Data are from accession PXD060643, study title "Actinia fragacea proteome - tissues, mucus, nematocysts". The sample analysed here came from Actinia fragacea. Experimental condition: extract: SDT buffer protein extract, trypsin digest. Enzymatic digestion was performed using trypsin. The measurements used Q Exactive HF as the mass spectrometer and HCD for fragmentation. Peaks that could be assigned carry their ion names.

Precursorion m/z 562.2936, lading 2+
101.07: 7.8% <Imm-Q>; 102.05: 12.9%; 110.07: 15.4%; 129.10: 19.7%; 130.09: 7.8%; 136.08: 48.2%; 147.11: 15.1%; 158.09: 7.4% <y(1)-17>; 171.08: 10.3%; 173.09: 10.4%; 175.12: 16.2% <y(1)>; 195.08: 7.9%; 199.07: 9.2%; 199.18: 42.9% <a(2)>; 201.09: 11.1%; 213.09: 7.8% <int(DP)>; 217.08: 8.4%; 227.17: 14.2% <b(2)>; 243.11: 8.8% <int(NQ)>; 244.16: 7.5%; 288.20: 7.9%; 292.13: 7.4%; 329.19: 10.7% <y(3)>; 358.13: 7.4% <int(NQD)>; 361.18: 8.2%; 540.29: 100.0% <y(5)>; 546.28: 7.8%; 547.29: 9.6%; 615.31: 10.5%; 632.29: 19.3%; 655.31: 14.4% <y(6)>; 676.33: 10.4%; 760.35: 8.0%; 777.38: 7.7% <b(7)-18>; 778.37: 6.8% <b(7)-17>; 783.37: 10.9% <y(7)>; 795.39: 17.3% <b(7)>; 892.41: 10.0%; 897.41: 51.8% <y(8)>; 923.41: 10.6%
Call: IINQDPNPGR - very high
Molecular formula: C47H78N16O16 | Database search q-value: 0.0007 | Protein: Uncharacterized protein LOC116299719 (LOC116299719, A0A6P8IDH9)